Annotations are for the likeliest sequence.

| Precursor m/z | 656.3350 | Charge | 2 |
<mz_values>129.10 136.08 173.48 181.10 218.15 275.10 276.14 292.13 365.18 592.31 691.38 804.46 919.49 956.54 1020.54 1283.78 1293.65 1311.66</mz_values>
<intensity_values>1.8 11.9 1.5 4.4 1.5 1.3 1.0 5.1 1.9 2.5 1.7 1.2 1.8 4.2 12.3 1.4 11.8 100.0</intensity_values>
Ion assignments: immonium Y at 136.08, y2 at 218.15, b2-NH3 at 275.10, b2 at 292.13, y3 at 365.18, y5 at 592.31, y6 at 691.38, y7 at 804.46, y8 at 919.49, y9-CH4SO at 956.54, y9 at 1020.54, precursor at 1311.66
Proposed sequence: YQTDLVNIM[+15.9949]KA [0.99]
Mods: oxidation on M9
Mass error: +1.1 ppm
Cleavages seen: 7 of 10
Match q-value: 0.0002
Protein match: F-BAR and double SH3 domains protein 2 (FCHSD2, O94868)
Location: 226-236
Taxon: Homo sapiens
Precursor neutral mass: 1310.655 Da

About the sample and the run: Species sampled: Homo sapiens. The peptides were analyzed without enzymatic digestion. The mass spectrometer used for acquisition was Orbitrap Fusion.